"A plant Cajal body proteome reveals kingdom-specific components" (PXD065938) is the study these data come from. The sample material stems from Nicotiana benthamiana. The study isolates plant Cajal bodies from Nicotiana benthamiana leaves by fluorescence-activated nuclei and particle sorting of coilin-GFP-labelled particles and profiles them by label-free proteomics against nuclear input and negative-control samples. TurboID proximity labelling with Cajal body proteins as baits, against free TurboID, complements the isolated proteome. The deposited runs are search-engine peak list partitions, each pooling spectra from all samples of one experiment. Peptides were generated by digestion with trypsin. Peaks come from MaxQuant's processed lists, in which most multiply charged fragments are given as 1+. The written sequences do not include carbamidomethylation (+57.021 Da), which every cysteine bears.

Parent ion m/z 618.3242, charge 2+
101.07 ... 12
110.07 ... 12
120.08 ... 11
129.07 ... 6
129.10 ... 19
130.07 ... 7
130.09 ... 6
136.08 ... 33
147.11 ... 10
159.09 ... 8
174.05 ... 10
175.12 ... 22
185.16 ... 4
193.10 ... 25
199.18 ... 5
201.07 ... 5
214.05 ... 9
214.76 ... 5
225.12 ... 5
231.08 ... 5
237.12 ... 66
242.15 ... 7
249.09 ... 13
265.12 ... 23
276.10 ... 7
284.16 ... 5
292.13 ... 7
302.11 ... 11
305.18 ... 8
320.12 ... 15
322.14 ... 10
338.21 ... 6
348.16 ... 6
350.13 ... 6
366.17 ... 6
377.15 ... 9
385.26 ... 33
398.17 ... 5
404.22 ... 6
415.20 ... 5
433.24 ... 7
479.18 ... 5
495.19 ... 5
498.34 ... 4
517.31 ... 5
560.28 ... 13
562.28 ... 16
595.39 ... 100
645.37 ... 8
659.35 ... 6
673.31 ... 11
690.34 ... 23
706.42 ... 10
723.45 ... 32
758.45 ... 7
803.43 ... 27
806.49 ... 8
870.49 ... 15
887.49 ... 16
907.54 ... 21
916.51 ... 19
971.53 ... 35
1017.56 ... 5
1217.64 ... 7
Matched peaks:
* 175.12 = y1 +R
* 385.26 = y3 +PL
* 498.34 = y4 +L
* 595.39 = y5 +P
* 723.45 = y6 +Q
* 870.49 = y7 +M[Oxidation]
* 971.53 = y8 +T
* 265.12 = b2 +TY
* 366.17 = b3 +T
* 706.42 = y6-NH3
* 806.49 = y7-CH4SO
* 907.54 = y8-CH4SO
* 348.16 = b3-H2O
* 495.19 = b4-H2O
* 237.12 = a2
* 231.08 = int TM[Oxidation]-H2O
* 249.09 = int TM[Oxidation]
* 276.10 = int M[Oxidation]Q
* 377.15 = int TM[Oxidation]Q
* 101.07 = imm Q
* 136.08 = imm Y
Candidate: TYTM[Oxidation]QPLPLR, near certain
PTMs: oxidation on M4
Theoretical neutral mass: 1234.6380 Da
Observed mass: 1234.634 Da